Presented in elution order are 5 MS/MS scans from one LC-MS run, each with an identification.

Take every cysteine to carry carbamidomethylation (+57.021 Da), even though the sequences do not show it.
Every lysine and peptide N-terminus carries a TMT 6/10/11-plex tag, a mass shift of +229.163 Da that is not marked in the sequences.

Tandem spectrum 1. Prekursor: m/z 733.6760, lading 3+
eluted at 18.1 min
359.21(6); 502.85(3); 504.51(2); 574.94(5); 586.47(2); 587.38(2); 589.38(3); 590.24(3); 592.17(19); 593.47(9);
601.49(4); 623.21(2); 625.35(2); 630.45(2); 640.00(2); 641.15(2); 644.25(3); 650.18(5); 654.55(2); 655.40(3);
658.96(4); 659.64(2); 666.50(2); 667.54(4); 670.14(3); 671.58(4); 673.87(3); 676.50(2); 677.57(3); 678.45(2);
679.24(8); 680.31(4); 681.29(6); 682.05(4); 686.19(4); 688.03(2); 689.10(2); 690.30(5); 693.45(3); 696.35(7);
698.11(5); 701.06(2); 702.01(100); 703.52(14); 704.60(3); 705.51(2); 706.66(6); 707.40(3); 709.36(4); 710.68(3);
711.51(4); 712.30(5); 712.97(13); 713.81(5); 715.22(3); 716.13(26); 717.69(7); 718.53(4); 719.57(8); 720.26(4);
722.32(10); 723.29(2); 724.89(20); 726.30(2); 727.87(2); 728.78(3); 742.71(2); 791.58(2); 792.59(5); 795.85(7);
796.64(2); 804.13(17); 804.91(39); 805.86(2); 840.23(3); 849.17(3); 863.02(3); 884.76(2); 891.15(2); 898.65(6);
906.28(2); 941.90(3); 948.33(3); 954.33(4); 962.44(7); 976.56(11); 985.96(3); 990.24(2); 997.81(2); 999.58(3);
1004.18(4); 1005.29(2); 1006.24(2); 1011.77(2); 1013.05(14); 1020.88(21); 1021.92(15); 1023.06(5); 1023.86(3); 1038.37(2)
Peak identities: {"804.13": "y14^2", "592.17": "b3 +SCD", "679.24": "b4 +S", "906.28": "b6 +LN", "1013.05": "b16^2", "680.31": "b4+i"}
Suggested sequence: SCDSLNNRCEGSSVQTR, 99%
Mods: only the fixed ones; Precursor mass error: +2.5 ppm; Matched intensity: 10%; Backbone bonds with an ion: 4 of 16; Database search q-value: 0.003; Species: Homo sapiens; Neutral mass: 2198.006 Da

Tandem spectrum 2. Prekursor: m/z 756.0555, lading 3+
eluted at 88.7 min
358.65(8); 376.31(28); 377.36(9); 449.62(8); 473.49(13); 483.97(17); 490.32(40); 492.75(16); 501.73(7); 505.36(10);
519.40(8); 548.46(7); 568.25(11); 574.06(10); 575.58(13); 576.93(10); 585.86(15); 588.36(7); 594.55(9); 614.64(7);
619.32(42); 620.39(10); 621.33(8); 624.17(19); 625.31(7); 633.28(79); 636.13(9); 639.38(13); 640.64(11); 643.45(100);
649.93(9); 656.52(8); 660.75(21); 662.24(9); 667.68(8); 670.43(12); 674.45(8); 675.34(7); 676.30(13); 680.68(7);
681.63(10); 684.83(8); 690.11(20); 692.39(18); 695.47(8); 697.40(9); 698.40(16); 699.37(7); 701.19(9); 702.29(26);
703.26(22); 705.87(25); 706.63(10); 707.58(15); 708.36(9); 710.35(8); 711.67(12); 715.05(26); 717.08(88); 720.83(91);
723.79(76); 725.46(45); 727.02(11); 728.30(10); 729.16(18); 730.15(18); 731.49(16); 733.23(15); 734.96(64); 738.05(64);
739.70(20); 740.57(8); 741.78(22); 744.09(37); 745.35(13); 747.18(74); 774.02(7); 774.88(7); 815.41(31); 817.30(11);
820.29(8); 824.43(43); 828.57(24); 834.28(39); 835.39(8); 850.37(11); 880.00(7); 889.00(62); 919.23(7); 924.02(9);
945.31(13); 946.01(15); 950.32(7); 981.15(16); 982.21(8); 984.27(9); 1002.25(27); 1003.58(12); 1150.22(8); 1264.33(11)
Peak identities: {"376.31": "y1 +K", "490.32": "y2 +N", "619.32": "y3 +E", "747.18": "y4 +Q", "834.28": "y5 +S", "633.28": "y9^2", "676.30": "y10^2 +S", "950.32": "y16^2", "568.25": "b4", "501.73": "b8^2", "585.86": "b10^2 +PA", "643.45": "b11^2 +D", "717.08": "b12^2 +F", "824.43": "b14^2 +SQ", "889.00": "b15^2 +E", "946.01": "b16^2 +N", "817.30": "y5-NH3", "815.41": "b14-H2O^2", "880.00": "b15-H2O^2", "377.36": "y1+i", "620.39": "y3+i", "835.39": "y5+i"}
Suggested sequence: HSGGFLSSPADFSQENK, 99%
Mods: only the fixed ones; Precursor mass error: +0.7 ppm; Matched intensity: 37%; Backbone bonds with an ion: 11 of 16; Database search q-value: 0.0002; Species: Homo sapiens; Neutral mass: 2265.145 Da

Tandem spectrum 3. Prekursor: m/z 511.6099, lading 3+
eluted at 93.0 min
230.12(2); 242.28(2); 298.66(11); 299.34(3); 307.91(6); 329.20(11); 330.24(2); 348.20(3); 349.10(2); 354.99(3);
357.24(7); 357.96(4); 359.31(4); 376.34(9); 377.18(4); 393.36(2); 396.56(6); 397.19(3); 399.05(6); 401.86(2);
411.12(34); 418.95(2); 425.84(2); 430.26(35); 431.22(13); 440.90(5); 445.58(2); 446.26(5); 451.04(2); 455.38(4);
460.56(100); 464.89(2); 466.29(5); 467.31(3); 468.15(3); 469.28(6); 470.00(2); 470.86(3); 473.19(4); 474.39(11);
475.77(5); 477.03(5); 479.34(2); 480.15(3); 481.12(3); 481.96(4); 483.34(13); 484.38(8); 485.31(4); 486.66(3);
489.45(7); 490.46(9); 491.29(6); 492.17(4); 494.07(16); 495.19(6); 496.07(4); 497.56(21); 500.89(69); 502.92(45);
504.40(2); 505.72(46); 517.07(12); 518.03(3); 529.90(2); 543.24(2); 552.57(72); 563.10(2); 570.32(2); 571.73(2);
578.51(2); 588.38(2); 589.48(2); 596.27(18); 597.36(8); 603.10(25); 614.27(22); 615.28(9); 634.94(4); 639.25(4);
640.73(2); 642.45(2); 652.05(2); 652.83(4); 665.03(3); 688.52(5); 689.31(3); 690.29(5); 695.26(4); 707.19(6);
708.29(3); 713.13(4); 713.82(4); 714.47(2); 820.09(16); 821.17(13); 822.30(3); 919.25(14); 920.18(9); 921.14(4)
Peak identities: {"329.20": "y3 +PGR", "430.26": "y4 +T", "500.89": "y5 +A", "614.27": "y6 +I", "707.19": "b4", "820.09": "b5 +I", "919.25": "b6 +V", "460.56": "b6^2", "517.07": "b7^2 +I", "552.57": "b8^2 +A", "603.10": "b9^2 +T", "596.27": "y6-H2O", "298.66": "y6-H2O^2", "505.72": "precursor-H2O^3", "431.22": "y4+i", "597.36": "y6-H2O+i", "615.28": "y6+i", "708.29": "b4+i", "920.18": "b6+i"}
Suggested sequence: MGCEIVIATPGR, 99%
Mods: only the fixed ones; Precursor mass error: +1.6 ppm; Matched intensity: 54%; Backbone bonds with an ion: 6 of 11; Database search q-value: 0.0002; Species: Homo sapiens; Neutral mass: 1531.808 Da

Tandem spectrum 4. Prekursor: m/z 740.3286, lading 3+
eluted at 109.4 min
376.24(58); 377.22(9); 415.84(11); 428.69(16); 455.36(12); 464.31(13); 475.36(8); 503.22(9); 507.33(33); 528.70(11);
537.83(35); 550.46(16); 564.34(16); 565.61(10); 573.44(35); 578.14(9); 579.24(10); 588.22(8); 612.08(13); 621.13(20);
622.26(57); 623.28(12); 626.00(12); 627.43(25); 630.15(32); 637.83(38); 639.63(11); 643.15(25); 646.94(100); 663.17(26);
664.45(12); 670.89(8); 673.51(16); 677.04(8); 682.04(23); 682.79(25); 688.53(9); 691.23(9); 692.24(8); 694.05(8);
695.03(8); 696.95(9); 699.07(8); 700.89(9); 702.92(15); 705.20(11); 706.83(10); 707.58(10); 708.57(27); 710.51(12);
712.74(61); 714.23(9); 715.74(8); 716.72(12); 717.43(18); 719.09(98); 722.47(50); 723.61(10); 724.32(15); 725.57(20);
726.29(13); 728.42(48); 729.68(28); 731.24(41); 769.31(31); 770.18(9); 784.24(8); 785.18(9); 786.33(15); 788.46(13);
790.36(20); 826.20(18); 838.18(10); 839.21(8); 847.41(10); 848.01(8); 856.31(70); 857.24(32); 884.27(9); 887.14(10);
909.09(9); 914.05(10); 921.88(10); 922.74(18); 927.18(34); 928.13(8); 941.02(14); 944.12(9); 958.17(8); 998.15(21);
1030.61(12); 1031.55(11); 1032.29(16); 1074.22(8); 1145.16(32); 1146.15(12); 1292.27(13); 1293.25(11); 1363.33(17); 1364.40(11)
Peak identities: {"376.24": "y1 +K", "507.33": "y2 +M", "622.26": "y3 +D", "769.31": "y4 +M(+15.99)", "856.31": "y5 +S", "927.18": "y6 +A", "464.31": "y6^2", "1074.22": "y7 +M(+15.99)", "537.83": "y7^2", "639.63": "y9^2 +GF", "503.22": "b2 +CL", "663.17": "b3 +C", "826.20": "b4 +Y", "573.44": "b7^2 +DGF", "646.94": "b8^2 +M(+15.99)", "637.83": "b8-H2O^2", "475.36": "a2", "377.22": "y1+i", "623.28": "y3+i", "770.18": "y4+i", "857.24": "y5+i", "928.13": "y6+i"}
Suggested sequence: CLCYDGFM(+15.99)ASM(+15.99)DMK, 99%
Mods: oxidation on M8 and oxidation on M11; Precursor mass error: -0.1 ppm; Matched intensity: 34%; Backbone bonds with an ion: 11 of 13; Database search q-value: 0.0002; Species: Homo sapiens; Neutral mass: 2217.964 Da

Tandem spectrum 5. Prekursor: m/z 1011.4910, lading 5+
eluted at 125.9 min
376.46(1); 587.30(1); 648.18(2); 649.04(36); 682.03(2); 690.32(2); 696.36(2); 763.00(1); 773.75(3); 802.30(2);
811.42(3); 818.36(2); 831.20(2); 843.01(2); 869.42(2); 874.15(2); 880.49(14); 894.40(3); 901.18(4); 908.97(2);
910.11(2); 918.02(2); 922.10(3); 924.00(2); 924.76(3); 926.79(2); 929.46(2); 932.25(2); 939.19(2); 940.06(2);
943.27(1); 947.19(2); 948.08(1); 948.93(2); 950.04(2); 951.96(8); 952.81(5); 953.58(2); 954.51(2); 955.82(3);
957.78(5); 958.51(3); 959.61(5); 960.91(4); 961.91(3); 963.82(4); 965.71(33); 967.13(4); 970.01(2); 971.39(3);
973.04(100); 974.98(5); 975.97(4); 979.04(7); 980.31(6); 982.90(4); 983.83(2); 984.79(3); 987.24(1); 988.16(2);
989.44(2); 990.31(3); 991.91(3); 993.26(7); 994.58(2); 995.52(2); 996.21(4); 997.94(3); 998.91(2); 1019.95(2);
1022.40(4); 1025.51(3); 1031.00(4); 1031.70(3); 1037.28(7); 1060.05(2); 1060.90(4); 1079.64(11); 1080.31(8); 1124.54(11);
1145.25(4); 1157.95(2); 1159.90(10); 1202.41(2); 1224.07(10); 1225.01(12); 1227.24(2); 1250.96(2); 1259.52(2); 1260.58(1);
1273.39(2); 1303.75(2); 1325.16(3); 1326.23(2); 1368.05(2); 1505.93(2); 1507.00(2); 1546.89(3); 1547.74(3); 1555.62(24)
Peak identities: {"880.49": "b11^2", "908.97": "b12^2 +G", "996.21": "b14^2 +SS", "1124.54": "b16^2 +EQ", "1159.90": "b17^2 +A", "1225.01": "b18^2 +E", "1555.62": "b24^2", "973.04": "y14^2 or y23-H2O^3", "1080.31": "y16^2 or y26^3"}
Suggested sequence: AVSDWIDEQEKGSSEQAESDNMDVPPEDDSKEGAGEQK, 99%
Mods: only the fixed ones; Precursor mass error: +2.2 ppm; Matched intensity: 36%; Backbone bonds with an ion: 7 of 37; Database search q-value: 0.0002; Species: Homo sapiens; Neutral mass: 5052.419 Da

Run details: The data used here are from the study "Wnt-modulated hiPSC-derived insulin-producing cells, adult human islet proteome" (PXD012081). The sample derives from Homo sapiens. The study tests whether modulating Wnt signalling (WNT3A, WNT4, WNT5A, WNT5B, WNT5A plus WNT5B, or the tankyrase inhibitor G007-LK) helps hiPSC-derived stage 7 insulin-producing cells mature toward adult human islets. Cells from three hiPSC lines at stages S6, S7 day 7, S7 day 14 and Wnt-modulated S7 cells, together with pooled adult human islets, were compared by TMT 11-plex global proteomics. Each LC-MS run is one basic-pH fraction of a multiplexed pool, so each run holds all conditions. The sample: run type: fraction series; material: hiPSC-derived pancreatic endocrine cells and adult pancreatic islets (mixed in TMT pool); extract: basic pH reversed-phase peptide fraction. Protein digestion was performed with trypsin. The instrument in this experiment was Orbitrap Fusion; ions were fragmented by CID. Expect fragment mass errors of up to 0.5 m/z.